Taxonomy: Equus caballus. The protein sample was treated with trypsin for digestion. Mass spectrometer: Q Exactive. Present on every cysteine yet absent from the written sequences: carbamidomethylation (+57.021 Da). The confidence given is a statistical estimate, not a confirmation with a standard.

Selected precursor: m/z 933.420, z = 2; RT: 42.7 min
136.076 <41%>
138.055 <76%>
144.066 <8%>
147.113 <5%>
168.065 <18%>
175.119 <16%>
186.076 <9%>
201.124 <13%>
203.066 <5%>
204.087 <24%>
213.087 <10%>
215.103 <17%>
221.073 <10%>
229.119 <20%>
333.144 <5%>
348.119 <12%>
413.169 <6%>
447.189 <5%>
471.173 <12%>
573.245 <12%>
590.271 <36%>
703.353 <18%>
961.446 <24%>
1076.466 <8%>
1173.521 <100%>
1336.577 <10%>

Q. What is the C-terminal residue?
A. Arginine, R.

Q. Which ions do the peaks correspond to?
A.
175.12	y1
590.27	y5
703.35	y6
961.45	y8
1076.47	y9
1173.52	y10
1336.58	y11
215.10	b2
573.25	y5-NH3
201.12	internal DI-CO
203.07	internal DS
213.09	internal PD
229.12	internal DI
471.17	internal PDEE
136.08	Y immonium

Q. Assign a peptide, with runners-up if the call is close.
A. VDIDSYPDEELPCSAR
Match confidence: 0.99
Other contenders: -

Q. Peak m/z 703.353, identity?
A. m/z 703.353: y6, the last 6 residues (LPCSAR), charge 1+.